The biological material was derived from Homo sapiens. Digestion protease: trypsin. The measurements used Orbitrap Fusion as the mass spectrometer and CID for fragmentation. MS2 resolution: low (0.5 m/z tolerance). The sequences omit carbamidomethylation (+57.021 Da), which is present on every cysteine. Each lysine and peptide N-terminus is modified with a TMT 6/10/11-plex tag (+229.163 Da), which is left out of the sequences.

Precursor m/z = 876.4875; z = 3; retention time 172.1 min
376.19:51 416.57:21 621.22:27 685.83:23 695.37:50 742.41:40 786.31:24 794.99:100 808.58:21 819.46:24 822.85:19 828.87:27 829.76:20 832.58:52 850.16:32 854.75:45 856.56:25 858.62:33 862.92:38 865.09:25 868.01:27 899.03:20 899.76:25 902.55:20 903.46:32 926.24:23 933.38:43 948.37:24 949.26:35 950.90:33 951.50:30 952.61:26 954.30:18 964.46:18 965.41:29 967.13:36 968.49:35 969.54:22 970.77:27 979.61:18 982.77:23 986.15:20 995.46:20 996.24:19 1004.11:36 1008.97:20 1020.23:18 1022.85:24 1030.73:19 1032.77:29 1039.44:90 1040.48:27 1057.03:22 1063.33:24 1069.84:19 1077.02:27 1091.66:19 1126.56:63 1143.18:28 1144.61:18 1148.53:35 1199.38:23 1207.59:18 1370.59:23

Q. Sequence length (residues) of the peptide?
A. Number of residues: 19.

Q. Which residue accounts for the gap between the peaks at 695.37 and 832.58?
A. The residue matching the gap of 137.21 is histidine (H), residue mass 137.06.

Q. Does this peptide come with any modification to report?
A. Nope.

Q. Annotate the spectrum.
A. 376.19 y(1) +K, 695.37 y(4) +GYV, 832.58 y(5) +H, 903.46 y(6) +A, 1144.61 y(8) +QL, 794.99 y(12)²⁺, 954.30 y(15)²⁺ +FGD, 1004.11 y(16)²⁺ +V, 1143.18 y(18)²⁺ +YD, 1039.44 b(7), 1207.59 b(9) +PA, 1370.59 b(10) +Y, 685.83 b(10)²⁺, 742.41 b(11)²⁺ +L, 862.92 b(13)²⁺ +QL, 967.13 b(15)²⁺ +AH, 1077.02 b(17)²⁺ +GY, 1126.56 b(18)²⁺ or y(8)-H2O, 1040.48 b(7) iso1

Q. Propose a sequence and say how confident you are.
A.
1. LYDVFGDPAYLQLAHGYVK	0.90